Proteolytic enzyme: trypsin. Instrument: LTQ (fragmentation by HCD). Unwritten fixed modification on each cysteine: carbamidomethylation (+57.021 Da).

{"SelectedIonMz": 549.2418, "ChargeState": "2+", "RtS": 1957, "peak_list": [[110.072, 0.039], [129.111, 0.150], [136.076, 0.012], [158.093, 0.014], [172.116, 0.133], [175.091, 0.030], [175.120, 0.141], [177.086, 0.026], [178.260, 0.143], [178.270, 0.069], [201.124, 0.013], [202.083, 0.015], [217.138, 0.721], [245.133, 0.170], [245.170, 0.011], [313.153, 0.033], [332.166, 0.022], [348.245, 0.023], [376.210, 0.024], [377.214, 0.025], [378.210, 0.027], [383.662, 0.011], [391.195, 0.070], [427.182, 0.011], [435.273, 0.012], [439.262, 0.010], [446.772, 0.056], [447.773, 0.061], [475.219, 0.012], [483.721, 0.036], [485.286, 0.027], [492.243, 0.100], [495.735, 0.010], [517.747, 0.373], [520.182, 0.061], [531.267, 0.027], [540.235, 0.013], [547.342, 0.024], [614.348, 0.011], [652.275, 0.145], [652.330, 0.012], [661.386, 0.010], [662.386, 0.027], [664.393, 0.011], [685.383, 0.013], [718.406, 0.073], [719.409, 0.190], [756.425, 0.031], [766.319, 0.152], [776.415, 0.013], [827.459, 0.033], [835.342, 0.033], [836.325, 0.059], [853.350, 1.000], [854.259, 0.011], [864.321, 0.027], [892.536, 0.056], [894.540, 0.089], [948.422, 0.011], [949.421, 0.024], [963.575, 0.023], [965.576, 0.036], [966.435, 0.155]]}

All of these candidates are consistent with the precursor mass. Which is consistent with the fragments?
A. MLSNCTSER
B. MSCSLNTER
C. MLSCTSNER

Choose A, MLSNCTSER. Looking at matched b and y ions, we get 12 for A, 3 for B and 9 for C.

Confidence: 99%
Peak annotations: 175.120 -> y1, 391.195 -> y3, 492.243 -> y4, 652.275 -> y5, 766.319 -> y6, 383.662 -> y6^2, 853.350 -> y7, 427.182 -> y7^2, 966.435 -> y8, 483.721 -> y8^2, 245.133 -> b2, 332.166 -> b3, 158.093 -> y1-17, 475.219 -> y4-17, 835.342 -> y7-18, 836.325 -> y7-17, 948.422 -> y8-18, 217.138 -> a2, 540.235 -> p-18^2, 201.124 -> int. LS, 202.083 -> int. SN